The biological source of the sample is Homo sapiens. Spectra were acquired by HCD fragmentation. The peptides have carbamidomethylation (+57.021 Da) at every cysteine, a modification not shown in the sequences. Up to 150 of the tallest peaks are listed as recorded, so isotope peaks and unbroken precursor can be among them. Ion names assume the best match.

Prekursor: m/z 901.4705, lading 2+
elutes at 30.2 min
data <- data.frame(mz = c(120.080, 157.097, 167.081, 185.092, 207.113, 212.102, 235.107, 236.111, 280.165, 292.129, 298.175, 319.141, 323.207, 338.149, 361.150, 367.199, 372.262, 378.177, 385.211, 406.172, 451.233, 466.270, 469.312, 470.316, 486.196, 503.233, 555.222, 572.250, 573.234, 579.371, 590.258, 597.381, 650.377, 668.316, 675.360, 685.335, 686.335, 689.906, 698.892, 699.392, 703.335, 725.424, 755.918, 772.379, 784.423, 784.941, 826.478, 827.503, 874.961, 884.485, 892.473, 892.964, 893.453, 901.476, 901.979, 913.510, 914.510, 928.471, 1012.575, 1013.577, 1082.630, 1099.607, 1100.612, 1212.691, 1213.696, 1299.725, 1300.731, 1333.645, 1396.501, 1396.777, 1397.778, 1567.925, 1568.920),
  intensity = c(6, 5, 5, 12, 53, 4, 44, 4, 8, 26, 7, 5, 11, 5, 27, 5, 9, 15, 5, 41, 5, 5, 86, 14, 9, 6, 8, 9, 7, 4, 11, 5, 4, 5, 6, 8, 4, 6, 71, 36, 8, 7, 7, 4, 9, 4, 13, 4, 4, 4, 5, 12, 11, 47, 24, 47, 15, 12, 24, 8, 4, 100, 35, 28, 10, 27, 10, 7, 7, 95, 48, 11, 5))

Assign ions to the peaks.
120.080: immonium F | 157.097: int(PS-CO) | 167.081: int(PS-H2O) | 185.092: int(PS) | 207.113: a2 | 212.102: int(NP) | 235.107: b2 | 236.111: b2 13C | 280.165: int(PSI-H2O) | 292.129: b3 | 298.175: int(PSI) | 319.141: int(FGN) | 323.207: int(PPK) | 372.262: y3 | 378.177: a4 | 406.172: b4 | 469.312: y4 | 470.316: y4 13C | 486.196: b5-NH3 | 572.250: b6-H2O | 573.234: b6-NH3 | 590.258: b6 | 685.335: b7-H2O | 686.335: b7-H2O 13C | 698.892: y13^2+ | 699.392: y13^2+ 13C | 703.335: b7 | 725.424: y6 | 755.918: y14^2+ | 784.423: y15^2+ | 826.478: y7 | 892.473: parent-H2O^2+ | 892.964: parent-NH3^2+ | 901.476: parent^2+ | 901.979: parent^2+ 13C | 913.510: y8 | 914.510: y8 13C | 1012.575: y9 | 1013.577: y9 13C | 1099.607: y10 | 1100.612: y10 13C | 1212.691: y11 | 1213.696: y11 13C | 1299.725: y12 | 1300.731: y12 13C | 1333.645: b13 | 1396.777: y13 | 1397.778: y13 13C

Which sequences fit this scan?
SFGNPSISVSTQQPPKK
Posterior probability: 99%
Runners-up: none

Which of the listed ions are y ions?
y3, y4, y6, y7, y8, y9, y10, y11, y12, y13, y14 and y15.